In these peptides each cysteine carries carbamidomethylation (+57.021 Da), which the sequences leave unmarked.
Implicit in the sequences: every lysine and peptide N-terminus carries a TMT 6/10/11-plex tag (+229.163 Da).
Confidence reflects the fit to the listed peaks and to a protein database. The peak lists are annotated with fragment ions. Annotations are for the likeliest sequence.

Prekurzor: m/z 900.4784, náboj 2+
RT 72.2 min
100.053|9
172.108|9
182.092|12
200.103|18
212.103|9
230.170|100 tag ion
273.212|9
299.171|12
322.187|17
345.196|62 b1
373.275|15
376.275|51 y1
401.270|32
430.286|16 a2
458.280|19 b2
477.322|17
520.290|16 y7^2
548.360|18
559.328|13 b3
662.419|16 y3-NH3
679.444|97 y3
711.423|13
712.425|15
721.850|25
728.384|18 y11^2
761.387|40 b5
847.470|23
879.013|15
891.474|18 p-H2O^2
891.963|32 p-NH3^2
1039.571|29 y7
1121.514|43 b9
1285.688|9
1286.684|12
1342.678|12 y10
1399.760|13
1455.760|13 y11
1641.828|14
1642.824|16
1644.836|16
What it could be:
  DITSDTSGDFRK (99%)
PTMs: only the fixed ones
Chemical formula: C71[13C]8H128N18[15N]2O27
Cleavages seen: 6 of 11
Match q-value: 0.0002
Source protein: Annexin A1 (Anxa1, P10107)
Position in protein: 167-178
Precursor neutral mass: 1798.942 Da
Order taken from the database: S4-D5, T6-D9, F10-R11

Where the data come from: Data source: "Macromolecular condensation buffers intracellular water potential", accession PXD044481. Sample from Mus musculus. Conditions of this sample: material: primary lung fibroblasts; tmt channels: control, hypoosmotic, hyperosmotic, low temperature, high temperature (duplicates) mixed in one run. Enzyme: trypsin. Acquisition details: instrument Q Exactive, fragmentation HCD.